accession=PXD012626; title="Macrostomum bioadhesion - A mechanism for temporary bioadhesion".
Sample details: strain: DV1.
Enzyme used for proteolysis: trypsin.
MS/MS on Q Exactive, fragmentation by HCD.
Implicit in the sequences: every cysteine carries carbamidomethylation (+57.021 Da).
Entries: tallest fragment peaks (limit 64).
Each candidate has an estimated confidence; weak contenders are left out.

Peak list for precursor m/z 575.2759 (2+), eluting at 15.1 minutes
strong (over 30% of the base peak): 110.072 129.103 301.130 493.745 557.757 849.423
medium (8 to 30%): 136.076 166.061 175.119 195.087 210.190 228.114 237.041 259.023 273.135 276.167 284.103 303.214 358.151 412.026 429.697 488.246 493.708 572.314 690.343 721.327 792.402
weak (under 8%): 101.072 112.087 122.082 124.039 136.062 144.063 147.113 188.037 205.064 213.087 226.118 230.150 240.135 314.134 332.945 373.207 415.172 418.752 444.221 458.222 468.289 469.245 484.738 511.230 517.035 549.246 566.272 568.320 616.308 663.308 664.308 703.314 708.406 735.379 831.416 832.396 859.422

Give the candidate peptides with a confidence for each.
YHGGYGPDRK
Estimated confidence: very strong, 99%

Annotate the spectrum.
m/z 147.113: y1
m/z 303.214: y2
m/z 572.314: y5
m/z 735.379: y6
m/z 792.402: y7
m/z 849.423: y8
m/z 493.745: y9++
m/z 301.130: b2
m/z 358.151: b3
m/z 415.172: b4
m/z 129.103: y1-H2O
m/z 831.416: y8-H2O
m/z 832.396: y8-NH3
m/z 484.738: y9-H2O++
m/z 493.708: b9-NH3++
m/z 273.135: a2
m/z 566.272: precursor-H2O++
m/z 195.087: HG internal
m/z 213.087: PD internal
m/z 110.072: imm(H)
m/z 112.087: imm(R-NH3)
m/z 136.076: imm(Y)
Probably co-isolated: AGYDKQPDTR [z=2] - y1 175.119, y2 276.167, y4 488.246, y5 616.308, b6 663.308, y7 859.422